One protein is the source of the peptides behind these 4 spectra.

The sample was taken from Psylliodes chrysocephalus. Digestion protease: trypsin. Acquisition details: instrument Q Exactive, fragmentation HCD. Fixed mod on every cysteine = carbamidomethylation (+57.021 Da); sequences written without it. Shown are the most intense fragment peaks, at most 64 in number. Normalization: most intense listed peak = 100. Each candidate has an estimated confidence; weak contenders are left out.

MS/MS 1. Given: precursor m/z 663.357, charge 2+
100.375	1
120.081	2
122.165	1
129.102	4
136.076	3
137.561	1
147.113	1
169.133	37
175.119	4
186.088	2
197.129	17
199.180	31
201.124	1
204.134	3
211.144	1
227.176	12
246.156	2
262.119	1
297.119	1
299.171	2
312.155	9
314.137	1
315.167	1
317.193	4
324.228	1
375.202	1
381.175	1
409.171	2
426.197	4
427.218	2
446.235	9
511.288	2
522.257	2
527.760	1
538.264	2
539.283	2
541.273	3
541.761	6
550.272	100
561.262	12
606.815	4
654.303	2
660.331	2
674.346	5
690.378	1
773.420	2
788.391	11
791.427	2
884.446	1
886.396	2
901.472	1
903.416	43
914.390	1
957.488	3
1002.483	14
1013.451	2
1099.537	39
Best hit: ILPVDNLDEAAR, probability 99%
Peaks accounted for: 175.119 -> y1; 246.156 -> y2; 317.193 -> y3; 446.235 -> y4; 561.262 -> y5; 674.346 -> y6; 788.391 -> y7; 903.416 -> y8; 1002.483 -> y9; 1099.537 -> y10; 550.272 -> y10++; 606.815 -> y11++; 227.176 -> b2; 324.228 -> b3; 886.396 -> y8-NH3; 541.761 -> y10-NH3++; 199.180 -> a2; 169.133 -> internal PV-CO; 197.129 -> internal PV; 211.144 -> internal LP; 312.155 -> internal PVD; 426.197 -> internal PVDN; 539.283 -> internal PVDNL
Likely also present: QLGQQLNDVQGK [z=2] - 147.113 -> y1; 204.134 -> y2; 299.171 -> b3; 660.331 -> y6; 773.420 -> y7; 901.472 -> y8

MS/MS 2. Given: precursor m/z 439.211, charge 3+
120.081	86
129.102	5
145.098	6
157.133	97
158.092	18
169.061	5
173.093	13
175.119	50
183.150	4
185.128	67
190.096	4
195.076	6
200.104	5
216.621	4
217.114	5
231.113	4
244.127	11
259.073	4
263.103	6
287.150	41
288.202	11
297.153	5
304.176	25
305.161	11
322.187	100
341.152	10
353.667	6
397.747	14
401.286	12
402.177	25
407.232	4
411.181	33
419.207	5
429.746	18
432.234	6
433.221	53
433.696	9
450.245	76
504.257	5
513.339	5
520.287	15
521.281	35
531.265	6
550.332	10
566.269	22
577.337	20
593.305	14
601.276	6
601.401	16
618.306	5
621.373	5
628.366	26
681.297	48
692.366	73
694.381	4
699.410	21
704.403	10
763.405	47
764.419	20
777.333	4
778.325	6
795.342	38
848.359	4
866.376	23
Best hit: FRFDDNAQFR, probability 99%
Peaks accounted for: 175.119 -> y1; 322.187 -> y2; 450.245 -> y3; 521.281 -> y4; 304.176 -> b2; 566.269 -> b4; 681.297 -> b5; 341.152 -> b5++; 795.342 -> b6; 866.376 -> b7; 433.696 -> b7++; 158.092 -> y1-NH3; 305.161 -> y2-NH3; 432.234 -> y3-H2O; 433.221 -> y3-NH3; 217.114 -> y3-NH3++; 504.257 -> y4-NH3; 287.150 -> b2-NH3; 777.333 -> b6-H2O; 848.359 -> b7-H2O; 200.104 -> internal AQ; 263.103 -> internal FD; 120.081 -> Imm-F
Likely also present: LADGLM(ox)LK [z=2] - 185.128 -> b2; 407.232 -> y3; 577.337 -> y5; 692.366 -> y6; 763.405 -> y7

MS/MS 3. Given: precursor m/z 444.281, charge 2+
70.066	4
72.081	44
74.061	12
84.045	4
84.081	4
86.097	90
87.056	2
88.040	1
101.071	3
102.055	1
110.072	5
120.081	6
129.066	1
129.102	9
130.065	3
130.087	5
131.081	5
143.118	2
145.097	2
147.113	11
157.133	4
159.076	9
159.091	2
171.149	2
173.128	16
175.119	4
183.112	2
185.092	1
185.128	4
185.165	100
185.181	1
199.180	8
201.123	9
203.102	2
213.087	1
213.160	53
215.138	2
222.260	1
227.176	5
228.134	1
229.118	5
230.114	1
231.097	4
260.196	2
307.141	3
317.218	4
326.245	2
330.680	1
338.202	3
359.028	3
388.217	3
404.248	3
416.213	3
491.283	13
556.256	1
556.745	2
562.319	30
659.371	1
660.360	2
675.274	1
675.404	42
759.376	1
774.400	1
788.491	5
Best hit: VLIASSGLK, probability 99%
Peaks accounted for: 147.113 -> y1; 260.196 -> y2; 317.218 -> y3; 404.248 -> y4; 491.283 -> y5; 562.319 -> y6; 675.404 -> y7; 338.202 -> y7++; 788.491 -> y8; 213.160 -> b2; 326.245 -> b3; 129.102 -> y1-H2O; 130.087 -> y1-NH3; 185.165 -> a2; 131.081 -> internal AS-CO; 157.133 -> internal IA-CO; 159.076 -> internal AS; 185.128 -> internal IA; 199.180 -> internal LI-CO; 227.176 -> internal LI; 72.081 -> Imm-V; 84.081 -> Imm-K-NH3; 86.097 -> Imm-L/I

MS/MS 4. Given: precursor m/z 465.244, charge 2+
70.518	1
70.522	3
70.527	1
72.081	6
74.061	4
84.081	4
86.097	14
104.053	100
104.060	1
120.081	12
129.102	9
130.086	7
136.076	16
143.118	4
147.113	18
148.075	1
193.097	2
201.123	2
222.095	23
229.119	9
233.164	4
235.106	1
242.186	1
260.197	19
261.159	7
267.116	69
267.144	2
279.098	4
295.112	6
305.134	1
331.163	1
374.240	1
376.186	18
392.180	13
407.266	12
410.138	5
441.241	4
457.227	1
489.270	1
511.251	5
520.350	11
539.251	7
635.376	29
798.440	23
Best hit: MYDLFIK, probability 99%
Peaks accounted for: 147.113 -> y1; 260.197 -> y2; 407.266 -> y3; 520.350 -> y4; 635.376 -> y5; 798.440 -> y6; 295.112 -> b2; 410.138 -> b3; 129.102 -> y1-H2O; 130.086 -> y1-NH3; 242.186 -> y2-H2O; 267.116 -> a2; 201.123 -> internal DL-CO; 229.119 -> internal DL; 233.164 -> internal LF-CO; 261.159 -> internal LF; 279.098 -> internal YD; 376.186 -> internal DLF; 392.180 -> internal YDL; 489.270 -> internal DLFI; 539.251 -> internal YDLF; 84.081 -> Imm-K-NH3; 86.097 -> Imm-L/I; 104.053 -> Imm-M; 120.081 -> Imm-F; 136.076 -> Imm-Y

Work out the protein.
Succinate--CoA ligase [ADP-forming] subunit beta, mitochondrial (PSYICH_LOCUS8601, A0A9P0CZ46).

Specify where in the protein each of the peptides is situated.
MYDLFIK (226-232), FRFDDNAQFR (258-267), VLIASSGLK (401-409), ILPVDNLDEAAR (410-421).

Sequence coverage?
38 of the 446 residues, or 9%.